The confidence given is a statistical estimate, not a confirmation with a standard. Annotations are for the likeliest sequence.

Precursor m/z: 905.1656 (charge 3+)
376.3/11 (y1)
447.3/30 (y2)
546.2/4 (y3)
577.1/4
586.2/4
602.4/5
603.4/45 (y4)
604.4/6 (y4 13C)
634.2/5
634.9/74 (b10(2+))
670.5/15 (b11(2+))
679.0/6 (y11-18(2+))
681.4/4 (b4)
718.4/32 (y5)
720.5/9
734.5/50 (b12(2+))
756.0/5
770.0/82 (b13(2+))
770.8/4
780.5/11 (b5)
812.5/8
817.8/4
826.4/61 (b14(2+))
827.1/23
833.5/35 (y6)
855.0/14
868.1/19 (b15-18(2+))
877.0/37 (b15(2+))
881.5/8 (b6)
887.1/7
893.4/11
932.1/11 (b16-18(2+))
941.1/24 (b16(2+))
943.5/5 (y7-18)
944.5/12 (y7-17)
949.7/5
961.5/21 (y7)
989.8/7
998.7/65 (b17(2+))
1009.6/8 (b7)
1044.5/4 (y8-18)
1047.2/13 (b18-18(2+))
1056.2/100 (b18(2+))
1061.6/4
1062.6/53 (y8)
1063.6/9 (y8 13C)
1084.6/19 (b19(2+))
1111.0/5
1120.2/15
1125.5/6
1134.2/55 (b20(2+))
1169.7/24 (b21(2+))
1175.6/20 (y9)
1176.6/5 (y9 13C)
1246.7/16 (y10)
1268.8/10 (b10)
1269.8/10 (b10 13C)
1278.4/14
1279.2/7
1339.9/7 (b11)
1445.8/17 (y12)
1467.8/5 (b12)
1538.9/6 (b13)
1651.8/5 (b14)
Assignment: [TMT6plex]-RVPVVTQGSDAQALTQDDGVAK[TMT6plex]
Confidence: secure
Molecular formula: C110[13C]8H199N31[15N]2O39
Error: -2.3 ppm
Share of listed intensity explained: 86%
From protein: Complement C3 (C3, P01026)
Position in protein: 386-407
Measured neutral mass: 2712.475 Da
Order taken from the database: R1-V4, G8-D10

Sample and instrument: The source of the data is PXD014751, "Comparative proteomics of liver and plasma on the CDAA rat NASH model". Organism: Rattus norvegicus. Recorded for this sample: strain: Han Wistar (RjHan:WI); time: 12 weeks on diet; diet: CDAA and CSAA animals mixed in one TMT plex. Proteins were digested with trypsin. Acquisition details: instrument Orbitrap Fusion Lumos, fragmentation CID. Fragments were measured at unit resolution, so match them within 0.5 m/z.